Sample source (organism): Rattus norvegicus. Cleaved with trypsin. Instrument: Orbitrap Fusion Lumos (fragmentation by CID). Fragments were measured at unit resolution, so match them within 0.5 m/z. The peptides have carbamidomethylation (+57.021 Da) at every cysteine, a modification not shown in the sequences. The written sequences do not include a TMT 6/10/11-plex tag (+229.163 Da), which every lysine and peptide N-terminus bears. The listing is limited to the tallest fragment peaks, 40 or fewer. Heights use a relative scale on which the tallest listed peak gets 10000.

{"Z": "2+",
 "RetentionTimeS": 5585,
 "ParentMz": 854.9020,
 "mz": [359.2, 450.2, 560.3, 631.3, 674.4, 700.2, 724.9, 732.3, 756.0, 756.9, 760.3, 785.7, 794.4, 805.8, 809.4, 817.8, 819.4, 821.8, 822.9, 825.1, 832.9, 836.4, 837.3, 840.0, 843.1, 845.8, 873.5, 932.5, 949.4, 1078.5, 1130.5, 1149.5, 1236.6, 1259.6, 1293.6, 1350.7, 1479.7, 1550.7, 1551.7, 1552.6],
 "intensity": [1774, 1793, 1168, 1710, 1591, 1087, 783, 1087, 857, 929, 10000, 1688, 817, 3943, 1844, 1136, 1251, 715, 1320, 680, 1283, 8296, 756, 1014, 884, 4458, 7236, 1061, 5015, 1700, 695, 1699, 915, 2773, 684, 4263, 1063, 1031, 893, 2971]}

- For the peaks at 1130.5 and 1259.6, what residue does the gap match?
  The gap amounts to 129.1; the matching residue is glutamate (E) at residue mass 129.0.

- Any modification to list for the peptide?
  No, none to report.

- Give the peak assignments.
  {"y4+": 450.2, "y7+": 836.4, "y8+": 949.4, "y9+": 1078.5, "y10+": 1149.5, "y11+": 1236.6, "y12+": 1293.6, "y13+": 1350.7, "b1+": 359.2, "b4+": 560.3, "b5+": 631.3, "b6+": 760.3, "b7+": 873.5, "b9+": 1130.5, "b10+": 1259.6, "y7-NH3+": 819.4, "y8-NH3+": 932.5, "a6+": 732.3, "parent-H2O++": 845.8, "y7+ isotope": 837.3}

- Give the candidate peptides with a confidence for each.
  EGGSAELPCESTSR
Confidence: 99%

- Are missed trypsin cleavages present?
  No.

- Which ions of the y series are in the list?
  y4, y7, y8, y9, y10, y11, y12 and y13.

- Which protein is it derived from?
  T-cell surface glycoprotein CD4 (Cd4, P05540), residues 35 to 48.

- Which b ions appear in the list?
  b1, b4, b5, b6, b7, b9 and b10.